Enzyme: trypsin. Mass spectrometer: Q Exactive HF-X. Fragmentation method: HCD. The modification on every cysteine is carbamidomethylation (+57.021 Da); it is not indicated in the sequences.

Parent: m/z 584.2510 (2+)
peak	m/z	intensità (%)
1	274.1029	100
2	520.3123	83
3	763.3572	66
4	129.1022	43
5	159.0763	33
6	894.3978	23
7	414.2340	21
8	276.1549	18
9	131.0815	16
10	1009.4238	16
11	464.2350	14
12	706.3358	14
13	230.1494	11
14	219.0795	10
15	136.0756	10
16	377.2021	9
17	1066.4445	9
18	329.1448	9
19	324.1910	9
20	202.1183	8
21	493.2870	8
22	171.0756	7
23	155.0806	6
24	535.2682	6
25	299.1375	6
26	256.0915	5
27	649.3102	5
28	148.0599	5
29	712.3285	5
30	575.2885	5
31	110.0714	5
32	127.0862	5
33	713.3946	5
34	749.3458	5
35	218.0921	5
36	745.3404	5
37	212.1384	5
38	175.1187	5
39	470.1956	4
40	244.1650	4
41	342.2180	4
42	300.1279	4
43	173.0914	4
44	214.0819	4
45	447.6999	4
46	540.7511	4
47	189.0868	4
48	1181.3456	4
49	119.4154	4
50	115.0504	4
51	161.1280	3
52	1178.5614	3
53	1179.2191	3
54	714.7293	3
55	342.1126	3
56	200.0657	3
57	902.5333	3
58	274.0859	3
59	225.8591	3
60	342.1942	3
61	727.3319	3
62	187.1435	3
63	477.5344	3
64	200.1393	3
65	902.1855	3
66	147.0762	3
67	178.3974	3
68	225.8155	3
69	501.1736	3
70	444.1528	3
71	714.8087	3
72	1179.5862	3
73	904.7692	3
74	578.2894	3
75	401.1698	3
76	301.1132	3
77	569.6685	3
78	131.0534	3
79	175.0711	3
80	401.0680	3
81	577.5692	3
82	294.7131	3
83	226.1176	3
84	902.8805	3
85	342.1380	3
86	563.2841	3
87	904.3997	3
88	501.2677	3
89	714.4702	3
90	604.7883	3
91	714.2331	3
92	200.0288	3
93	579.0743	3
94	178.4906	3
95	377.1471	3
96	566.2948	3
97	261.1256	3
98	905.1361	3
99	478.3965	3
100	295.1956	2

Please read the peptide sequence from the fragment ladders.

Precursor: m/z 584.2510; charge: 2+; neutral mass: 1166.487 Da.

y ladder, starting at 19.018 for water plus a proton, read from the C-terminus:
y1 148.0599: +129.0421 = E
y2 276.1549: +128.0950 = K
y3 377.2021: +101.0472 = T
y4 464.2350: +87.0329 = S
y5 535.2682: +71.0332 = A
y6 649.3102: +114.0420 = N
y7 706.3358: +57.0256 = G
y8 763.3572: +57.0214 = G
y9 894.3978: +131.0406 = M
y10 1009.4238: +115.0260 = D
y11 1066.4445: +57.0207 = G
What remains between the final y ion and the whole peptide (MH+)? 101.05 = T

Reading from the N-terminal end, the b series starts at a proton (1.007):
b2 159.0763: +158.0690 = a gap that may be A + S, or G + T (this step gives no order)
b3 274.1029: +115.0266 = D

matched_peptide = TGDMGGNASTKE; calculated_mass = 1166.487 Da.

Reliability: confident
Fragment matches: 115.05: internal-GG; 131.08: a2; 148.06: y1; 159.08: b2; 171.08: internal-ST-H2O; 189.09: internal-ST; 212.14: internal-TK-H2O; 230.15: internal-TK; 256.09: b3-H2O; 274.10: b3; 276.15: y2; 300.13: internal-GGNA; 377.20: y3; 444.15: b5-H2O; 447.70: y9²⁺; 464.24: y4; 501.17: b6-H2O; 535.27: y5; 649.31: y6; 706.34: y7; 745.34: y8-H2O; 763.36: y8; 894.40: y9; 1009.42: y10; 1066.44: y11